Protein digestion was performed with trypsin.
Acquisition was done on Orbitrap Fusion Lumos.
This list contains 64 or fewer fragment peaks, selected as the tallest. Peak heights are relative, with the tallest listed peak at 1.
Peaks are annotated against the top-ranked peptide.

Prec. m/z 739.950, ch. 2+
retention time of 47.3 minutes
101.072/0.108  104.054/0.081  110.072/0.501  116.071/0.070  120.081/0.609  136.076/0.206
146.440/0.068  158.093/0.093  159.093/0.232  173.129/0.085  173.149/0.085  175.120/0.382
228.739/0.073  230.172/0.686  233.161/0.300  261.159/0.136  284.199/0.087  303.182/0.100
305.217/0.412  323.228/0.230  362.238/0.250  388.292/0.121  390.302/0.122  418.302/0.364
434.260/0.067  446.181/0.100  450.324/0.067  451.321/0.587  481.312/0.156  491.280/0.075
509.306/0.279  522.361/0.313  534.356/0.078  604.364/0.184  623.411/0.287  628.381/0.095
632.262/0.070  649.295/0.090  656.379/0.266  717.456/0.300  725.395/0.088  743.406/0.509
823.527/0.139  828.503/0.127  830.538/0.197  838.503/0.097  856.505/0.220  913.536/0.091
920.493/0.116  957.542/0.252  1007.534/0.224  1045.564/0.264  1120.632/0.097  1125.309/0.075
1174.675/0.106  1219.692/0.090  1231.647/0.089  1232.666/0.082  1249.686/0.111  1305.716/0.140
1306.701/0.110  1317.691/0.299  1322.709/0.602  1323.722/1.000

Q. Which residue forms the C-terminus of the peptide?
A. K, lysine.

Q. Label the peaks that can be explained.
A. 451.321 is y(1) +K(+304.21) | 522.361 is y(2) +A | 623.411 is y(3) +T | 823.527 is y(5) +SL | 362.238 is b(1) +(+304.21)-G | 509.306 is b(2) +F | 656.379 is b(3) +F | 743.406 is b(4) +S | 856.505 is b(5) +L | 957.542 is b(6) +T | 725.395 is b(4)-H2O | 481.312 is a(2) | 628.381 is a(3) | 828.503 is a(5) | 120.081 is F immonium | 305.217 is cleaved tag

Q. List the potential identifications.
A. (+304.21)-GFFSLTAK(+304.21)
Conf.: 0.99
Probably co-isolated: (+304.21)-EGLLLWC(+57.02)QR/2 at m/z 739.91, with 175.120 is y(1) | 303.182 is y(2) | 491.280 is b(2) | 604.364 is b(3) | 649.295 is y(4) | 717.456 is b(4) | 830.538 is b(5) | 1045.564 is y(8)